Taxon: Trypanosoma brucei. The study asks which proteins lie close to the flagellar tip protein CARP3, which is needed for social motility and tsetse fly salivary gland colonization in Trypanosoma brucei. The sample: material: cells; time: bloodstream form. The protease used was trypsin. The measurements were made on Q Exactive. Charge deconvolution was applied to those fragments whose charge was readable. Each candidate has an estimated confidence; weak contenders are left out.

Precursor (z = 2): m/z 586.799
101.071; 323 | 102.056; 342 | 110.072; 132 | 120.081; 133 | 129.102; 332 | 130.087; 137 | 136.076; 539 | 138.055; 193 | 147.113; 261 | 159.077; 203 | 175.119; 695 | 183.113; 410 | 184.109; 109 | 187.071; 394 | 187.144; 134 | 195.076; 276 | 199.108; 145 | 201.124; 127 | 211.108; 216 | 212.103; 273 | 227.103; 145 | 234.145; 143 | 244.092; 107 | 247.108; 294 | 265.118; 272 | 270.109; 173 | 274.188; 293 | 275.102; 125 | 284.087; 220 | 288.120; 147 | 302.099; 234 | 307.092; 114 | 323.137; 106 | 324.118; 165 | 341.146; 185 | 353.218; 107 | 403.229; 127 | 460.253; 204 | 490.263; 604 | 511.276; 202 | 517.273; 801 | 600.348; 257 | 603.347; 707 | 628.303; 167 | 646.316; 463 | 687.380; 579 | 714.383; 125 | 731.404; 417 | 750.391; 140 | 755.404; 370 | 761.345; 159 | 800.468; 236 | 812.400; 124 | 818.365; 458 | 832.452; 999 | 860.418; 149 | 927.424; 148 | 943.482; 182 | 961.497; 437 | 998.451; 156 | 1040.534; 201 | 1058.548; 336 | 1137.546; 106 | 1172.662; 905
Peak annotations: y1 (175.119); y3 (403.229); y4 (490.263); y5 (603.347); y6 (731.404); y7 (832.452); y8 (961.497); y9 (1058.548); b2 (212.103); b3 (341.146); y6-NH3 (714.383); y8-H2O (943.482); y9-H2O (1040.534); b2-NH3 (195.076); b3-H2O (323.137); b3-NH3 (324.118); a2 (184.109); immonium Q (101.071); immonium E (102.056)
Sequence: NPETQLSVER
Reliability: 0.99
Chemical formula: C48H81N15O19
Monoisotopic mass: 1171.5833 Da
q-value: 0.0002
Protein match: Eukaryotic translation initiation factor 5, putative (Tb10.70.4880, Q38BW8)
Protein positions: 108-117
Measured neutral mass: 1171.583 Da